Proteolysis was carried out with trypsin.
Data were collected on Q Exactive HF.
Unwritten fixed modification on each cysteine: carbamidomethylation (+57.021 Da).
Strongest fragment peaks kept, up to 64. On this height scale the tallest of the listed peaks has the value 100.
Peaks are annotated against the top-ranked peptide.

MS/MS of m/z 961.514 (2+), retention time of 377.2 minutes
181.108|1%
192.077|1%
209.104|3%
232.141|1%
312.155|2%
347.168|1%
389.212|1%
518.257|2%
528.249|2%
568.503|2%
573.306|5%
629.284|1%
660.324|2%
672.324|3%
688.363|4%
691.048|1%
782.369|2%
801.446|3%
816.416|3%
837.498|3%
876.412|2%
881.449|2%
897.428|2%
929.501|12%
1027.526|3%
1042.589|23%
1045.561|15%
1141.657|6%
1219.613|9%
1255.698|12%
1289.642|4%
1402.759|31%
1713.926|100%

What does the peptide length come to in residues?
Its length is 17 residues.

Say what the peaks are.
a_2: 181.108
b_2: 209.104
y_2: 232.141
int. PDV: 312.155
y_3: 347.168
y_6: 688.363
y_7: 816.416
y_8: 929.501
y_9: 1042.589
y_10: 1141.657
y_11: 1255.698
y_12: 1402.759
y_15: 1713.926

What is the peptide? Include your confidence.
AHPDVFNVLLQILDDGR (confidence 0.99)